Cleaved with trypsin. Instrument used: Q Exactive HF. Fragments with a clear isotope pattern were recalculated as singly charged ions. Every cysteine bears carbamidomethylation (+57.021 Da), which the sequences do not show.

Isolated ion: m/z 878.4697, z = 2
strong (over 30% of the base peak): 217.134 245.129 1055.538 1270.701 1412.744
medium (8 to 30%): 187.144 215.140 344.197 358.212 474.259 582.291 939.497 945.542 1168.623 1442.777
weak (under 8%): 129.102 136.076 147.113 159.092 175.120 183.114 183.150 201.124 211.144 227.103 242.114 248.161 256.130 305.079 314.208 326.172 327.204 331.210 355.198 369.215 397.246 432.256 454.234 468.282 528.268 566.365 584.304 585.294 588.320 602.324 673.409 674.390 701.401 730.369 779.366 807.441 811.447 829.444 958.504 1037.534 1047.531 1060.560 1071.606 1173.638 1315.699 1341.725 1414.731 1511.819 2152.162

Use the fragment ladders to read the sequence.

Precursor neutral mass is 1754.925 Da (m/z 878.4697, charge state 2+).

y series from the C-terminal end, starting value H2O + H+ (19.018):
y1 147.113: +128.095 = K
y2 248.161: +101.048 = T
y4 474.259: +226.098 = a gap, perhaps E + P
y6 730.369: +256.110 = maybe Q + Q
y7 829.444: +99.075 = V
y9 1055.538: +226.094 = a gap, perhaps E + P
y10 1168.623: +113.085 = L/I
y11 1315.699: +147.076 = F
y12 1412.744: +97.045 = P
y13 1511.819: +99.075 = V
Delta mass, final y ion to intact peptide (MH+): 244.11 = a gap, perhaps F + P, or L/I + M

Reading the b ions from the N-terminus, with a proton (1.007) as the start:
b2 245.129: +244.122 = a gap, perhaps F + P, or L/I + M
b3 344.197: +99.068 = V
b5 588.320: +244.123 = a gap, perhaps F + P, or L/I + M
b6 701.401: +113.081 = L/I

Combined: <244.122>VPFL<226.094>V<256.110><226.098>TK. These steps give only the mass of each gap. Any L could be I.

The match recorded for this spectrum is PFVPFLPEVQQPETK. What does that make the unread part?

244.122 Da is PF, whose residues add up to 244.121.
226.094 Da is PE, whose residues add up to 226.095.
256.110 Da is QQ, whose residues add up to 256.117.
226.098 Da is PE, whose residues add up to 226.095.
The whole peptide comes to 1754.924 Da, against 1754.925 measured.

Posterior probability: 99%
Fragment assignments: 147.113 (y1+); 248.161 (y2+); 474.259 (y4+); 730.369 (y6+); 829.444 (y7+); 1055.538 (y9+); 528.268 (y9++); 1168.623 (y10+); 1315.699 (y11+); 1412.744 (y12+); 1511.819 (y13+); 245.129 (b2+); 344.197 (b3+); 588.320 (b5+); 701.401 (b6+); 129.102 (y1-H2O+); 584.304 (y5-H2O+); 585.294 (y5-NH3+); 1037.534 (y9-H2O+); 217.134 (a2+); 673.409 (a6+); 183.150 (int. LP-CO); 211.144 (int. LP); 227.103 (int. PE); 326.172 (int. PEV); 358.212 (int. PFL); 454.234 (int. PEVQ); 582.291 (int. PEVQQ)